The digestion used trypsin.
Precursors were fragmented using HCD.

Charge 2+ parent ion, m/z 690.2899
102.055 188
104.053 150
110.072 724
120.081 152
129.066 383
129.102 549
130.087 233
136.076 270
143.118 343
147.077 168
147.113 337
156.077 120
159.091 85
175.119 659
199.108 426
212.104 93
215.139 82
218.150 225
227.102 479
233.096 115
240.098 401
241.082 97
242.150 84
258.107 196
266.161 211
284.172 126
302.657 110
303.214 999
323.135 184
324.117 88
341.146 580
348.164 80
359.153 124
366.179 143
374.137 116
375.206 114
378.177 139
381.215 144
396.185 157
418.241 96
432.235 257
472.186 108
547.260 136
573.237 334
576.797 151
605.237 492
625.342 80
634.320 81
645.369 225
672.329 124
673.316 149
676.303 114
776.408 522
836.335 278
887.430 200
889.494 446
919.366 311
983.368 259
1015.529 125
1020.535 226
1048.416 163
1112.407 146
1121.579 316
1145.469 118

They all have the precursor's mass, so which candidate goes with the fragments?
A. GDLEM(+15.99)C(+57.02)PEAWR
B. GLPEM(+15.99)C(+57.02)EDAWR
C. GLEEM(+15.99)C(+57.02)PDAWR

B fits best. b and y ions with a match: 2 for A, 8 for B and 4 for C.

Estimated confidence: very strong, 99%
Assignments: 175.119 -> y1, 432.235 -> y3, 547.260 -> y4, 676.303 -> y5, 836.335 -> y6, 983.368 -> y7, 1112.407 -> y8, 605.237 -> y9^2+, 919.366 -> y7-64, 1048.416 -> y8-64, 1145.469 -> y9-64, 573.237 -> y9-64^2+, 143.118 -> a2, 102.055 -> immonium E, 104.053 -> immonium M, 159.091 -> immonium W
Probable co-eluting peptide: EQTMLMNLDKR, 2+, precursor 689.85. Ions: 258.107 -> b2, 303.214 -> y2, 359.153 -> b3, 418.241 -> y3, 645.369 -> y5, 776.408 -> y6, 889.494 -> y7, 1020.535 -> y8, 1121.579 -> y9